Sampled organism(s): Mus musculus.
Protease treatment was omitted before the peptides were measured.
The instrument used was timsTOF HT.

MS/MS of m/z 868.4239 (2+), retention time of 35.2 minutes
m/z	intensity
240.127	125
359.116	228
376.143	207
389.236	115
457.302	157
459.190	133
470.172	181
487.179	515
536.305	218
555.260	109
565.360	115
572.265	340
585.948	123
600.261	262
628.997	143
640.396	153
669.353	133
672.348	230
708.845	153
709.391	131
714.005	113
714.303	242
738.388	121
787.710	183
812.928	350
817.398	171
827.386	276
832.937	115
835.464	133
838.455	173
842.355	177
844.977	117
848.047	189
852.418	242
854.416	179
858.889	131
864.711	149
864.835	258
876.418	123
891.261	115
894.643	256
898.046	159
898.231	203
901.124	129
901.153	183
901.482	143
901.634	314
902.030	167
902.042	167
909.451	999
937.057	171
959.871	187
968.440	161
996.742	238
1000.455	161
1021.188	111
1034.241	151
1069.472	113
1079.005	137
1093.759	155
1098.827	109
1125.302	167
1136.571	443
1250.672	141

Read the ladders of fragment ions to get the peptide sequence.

The precursor appears at m/z 868.4239 with charge 2+; its neutral mass is 1734.833 Da.

y ions read from the C-terminal end; the starting point is water plus a proton (19.018):
y(n) 389.236: +370.218 = unidentified residues
y(n) 536.305: +147.069 = F
y(n) 738.388: +202.083 = tentatively A + M, or C + V, or T + T, order unknown
y(n) 852.418: +114.030 = N
y(n) 909.451: +57.033 = G
y(n) 1136.571: +227.120 = tentatively A + R, or L/I + N, or Q + V, order unknown
Step from the final y ion to the whole peptide (MH+): 599.27 = unidentified residues

b series | from N-terminus | start H+ (1.007):
b(n) 359.116: +358.109 = unidentified residues
b(n) 487.179: +128.063 = Q
b(n) 600.261: +113.082 = L/I
b(n) 714.303: +114.042 = N
b(n) 827.386: +113.083 = L/I
b(n) 1069.472: +242.086 = tentatively N + Q, order unknown

Between the cleavages of b 1069.472 and y 738.388, by the precursor mass: 71.01 = A
Between the cleavages of b 1069.472 and y 536.305, by the precursor mass: 131.07 = M

Reading, N- to C-terminus: {358.109}QLNLGNAMF{370.218} (unresolved stretches are given as masses). Mass does not tell L from I, so L stands for either.

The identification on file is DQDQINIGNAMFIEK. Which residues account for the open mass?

DQD weighs 358.112, for the gap of 358.109.
IEK weighs 370.222, for the gap of 370.218.
Whole peptide: calculated 1734.825 Da, measured 1734.833.

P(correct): 0.99
Interpreted peaks: {"b3": 359.116, "y3": 389.236, "b4": 487.179, "y4": 536.305, "a5": 572.265, "b5": 600.261, "b6": 714.303, "y6": 738.388, "b7": 827.386, "y7": 852.418, "y8": 909.451, "b10": 1069.472, "y10": 1136.571}